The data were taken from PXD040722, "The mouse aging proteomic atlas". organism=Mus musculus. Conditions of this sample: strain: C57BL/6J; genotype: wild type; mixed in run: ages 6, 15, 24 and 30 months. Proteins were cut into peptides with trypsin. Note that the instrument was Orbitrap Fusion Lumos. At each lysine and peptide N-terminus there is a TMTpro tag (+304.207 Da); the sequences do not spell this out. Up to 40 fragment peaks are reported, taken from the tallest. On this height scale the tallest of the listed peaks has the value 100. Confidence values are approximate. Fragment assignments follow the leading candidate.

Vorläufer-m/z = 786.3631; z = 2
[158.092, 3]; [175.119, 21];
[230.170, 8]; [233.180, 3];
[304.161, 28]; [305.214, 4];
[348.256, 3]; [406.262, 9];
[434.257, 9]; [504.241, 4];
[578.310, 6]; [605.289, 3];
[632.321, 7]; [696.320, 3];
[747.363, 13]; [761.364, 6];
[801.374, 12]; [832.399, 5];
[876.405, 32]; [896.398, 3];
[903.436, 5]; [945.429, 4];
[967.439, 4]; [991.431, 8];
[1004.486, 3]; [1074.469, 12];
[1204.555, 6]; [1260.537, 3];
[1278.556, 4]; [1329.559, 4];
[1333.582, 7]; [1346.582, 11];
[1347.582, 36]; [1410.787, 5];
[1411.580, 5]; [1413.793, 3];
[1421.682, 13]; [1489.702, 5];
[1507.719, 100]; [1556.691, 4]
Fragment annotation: 158.092 y1-NH3 | 175.119 y1 | 304.161 y2 | 305.214 whole tag | 406.262 a1 | 434.257 b1 | 504.241 y4 | 605.289 y5 | 632.321 b3-CH4SO | 696.320 b3 | 747.363 y7 | 761.364 b4-CH4SO | 832.399 b5-CH4SO | 876.405 y8 | 896.398 b5 | 903.436 b6-CH4SO | 967.439 b6 | 991.431 y9 | 1004.486 b7-CH4SO | 1074.469 y10-CH4SO
Best candidate: EM(+15.99)DEAATAEER
Assignment confidence: confident
Lower-ranked matches: none in contention
Modifications: oxidation on M2 | Monoisotopic mass: 1570.7106 Da | Mass error: +0.7 ppm | Backbone bonds with an ion: 9 of 10 | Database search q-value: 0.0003 | Taxon: Mus musculus | Precursor neutral mass: 1570.712 Da | Residues the ladder does not order: A8-E9